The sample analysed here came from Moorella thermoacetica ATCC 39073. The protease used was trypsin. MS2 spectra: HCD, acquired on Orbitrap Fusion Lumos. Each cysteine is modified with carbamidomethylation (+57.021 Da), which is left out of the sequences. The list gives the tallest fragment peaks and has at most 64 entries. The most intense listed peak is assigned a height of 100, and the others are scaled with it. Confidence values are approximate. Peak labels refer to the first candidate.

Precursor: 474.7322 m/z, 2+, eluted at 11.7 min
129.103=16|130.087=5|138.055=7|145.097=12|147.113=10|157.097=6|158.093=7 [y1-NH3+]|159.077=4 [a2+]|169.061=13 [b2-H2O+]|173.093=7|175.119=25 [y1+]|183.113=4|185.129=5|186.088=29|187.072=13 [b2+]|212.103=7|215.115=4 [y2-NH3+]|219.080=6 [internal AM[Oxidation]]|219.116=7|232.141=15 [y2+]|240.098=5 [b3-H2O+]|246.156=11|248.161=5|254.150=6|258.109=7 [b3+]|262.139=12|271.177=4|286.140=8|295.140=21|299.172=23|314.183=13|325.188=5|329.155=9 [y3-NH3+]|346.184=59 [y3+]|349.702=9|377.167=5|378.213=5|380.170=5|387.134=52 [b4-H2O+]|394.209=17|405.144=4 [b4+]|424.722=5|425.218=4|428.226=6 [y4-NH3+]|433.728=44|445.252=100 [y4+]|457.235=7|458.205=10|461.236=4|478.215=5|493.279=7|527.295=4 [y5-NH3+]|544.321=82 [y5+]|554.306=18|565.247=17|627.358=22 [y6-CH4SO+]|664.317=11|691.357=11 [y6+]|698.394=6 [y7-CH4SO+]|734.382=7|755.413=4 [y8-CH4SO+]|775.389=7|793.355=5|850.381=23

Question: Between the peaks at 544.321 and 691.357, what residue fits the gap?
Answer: A difference of 147.036 is observed; it matches methionine (M) with oxidation, residue mass 147.035.

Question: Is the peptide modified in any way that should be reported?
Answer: Yes, oxidation on M4.

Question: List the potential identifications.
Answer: EGAM[Oxidation]VVNGR (prob. 99%)
Likely also present: VGEVSTDDK, charge 2, m/z 475.23; its peaks: y1+ 147.11, b2+ 157.10, y2+ 262.14, b3+ 286.14, y3+ 377.17, y4+ 478.22, y5+ 565.25, y6+ 664.32, y7+ 793.36, y8+ 850.38